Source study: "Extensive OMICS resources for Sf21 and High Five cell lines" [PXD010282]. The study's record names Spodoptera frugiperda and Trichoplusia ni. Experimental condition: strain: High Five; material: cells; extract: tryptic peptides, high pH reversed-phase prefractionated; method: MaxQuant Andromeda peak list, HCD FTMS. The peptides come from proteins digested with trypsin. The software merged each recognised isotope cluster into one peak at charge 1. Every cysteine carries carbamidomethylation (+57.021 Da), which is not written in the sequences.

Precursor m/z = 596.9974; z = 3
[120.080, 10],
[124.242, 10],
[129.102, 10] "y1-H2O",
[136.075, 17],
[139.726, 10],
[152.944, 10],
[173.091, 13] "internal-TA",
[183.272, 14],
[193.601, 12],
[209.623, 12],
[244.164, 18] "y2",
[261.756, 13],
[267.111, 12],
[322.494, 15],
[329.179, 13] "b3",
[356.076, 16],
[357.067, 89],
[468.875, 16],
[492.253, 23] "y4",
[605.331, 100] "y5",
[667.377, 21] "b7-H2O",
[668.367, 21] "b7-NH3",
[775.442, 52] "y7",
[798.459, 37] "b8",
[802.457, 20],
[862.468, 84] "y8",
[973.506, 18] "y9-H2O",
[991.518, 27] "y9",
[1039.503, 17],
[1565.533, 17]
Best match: LNTLTAAIESGLLM[+15.9949]TPK, strong
Calculated monoisotopic mass: 1787.9703 Da; Precursor mass error: +0.0 ppm; Intensity explained: 58%; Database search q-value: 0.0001